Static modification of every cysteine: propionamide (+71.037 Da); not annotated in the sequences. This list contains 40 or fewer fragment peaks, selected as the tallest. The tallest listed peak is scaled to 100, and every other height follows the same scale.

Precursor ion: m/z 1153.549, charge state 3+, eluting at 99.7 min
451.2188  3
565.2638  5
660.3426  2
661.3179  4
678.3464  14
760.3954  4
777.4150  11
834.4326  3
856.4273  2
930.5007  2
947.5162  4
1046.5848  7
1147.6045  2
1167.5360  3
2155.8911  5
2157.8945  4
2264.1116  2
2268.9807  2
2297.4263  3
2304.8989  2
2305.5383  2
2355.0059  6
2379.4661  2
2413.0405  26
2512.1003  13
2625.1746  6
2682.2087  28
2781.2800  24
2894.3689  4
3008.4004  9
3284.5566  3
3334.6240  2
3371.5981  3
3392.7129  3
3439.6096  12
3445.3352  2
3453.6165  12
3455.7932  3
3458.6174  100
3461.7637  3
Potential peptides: {"SSYLNIVGLVGSIDNDFCGTDM[+15.9949]TIGTDSALHR": "fairly high"}
PTMs: oxidation on M22
Monoisotopic mass: 3457.6130 Da
Matched intensity: 81%
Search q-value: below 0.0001
From protein: ATP-dependent 6-phosphofructokinase, muscle type (PFKM, P08237)
Residues: 153-184
Species: Homo sapiens
Observed mass: 3457.625 Da
Stretches of unproven order: S2-L4, G11-S12, D14-I24, G25-R32
Explained peaks: b4 at 451.2188, b5 at 565.2638, b6-H2O at 660.3426, b6-NH3 at 661.3179, b6 at 678.3464, b7-NH3 at 760.3954, b7 at 777.4150, b8 at 834.4326, y8 at 856.4273, b9-NH3 at 930.5007, b9 at 947.5162, b10 at 1046.5848, y19 at 2155.8911, y20 at 2268.9807, y22 at 2413.0405, y23 at 2512.1003, y24 at 2625.1746, y25 at 2682.2087, y26 at 2781.2800, y27 at 2894.3689, y28 at 3008.4004, y31 at 3371.5981, parent at 3458.6174

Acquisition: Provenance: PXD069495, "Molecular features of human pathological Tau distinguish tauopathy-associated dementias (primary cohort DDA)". This one is from Homo sapiens. Experimental condition: material: cerebral cortex; clinical group: chronic traumatic encephalopathy; extract: sarkosyl-insoluble fraction. The proteins were cleaved with trypsin. Spectra were acquired on timsTOF Pro.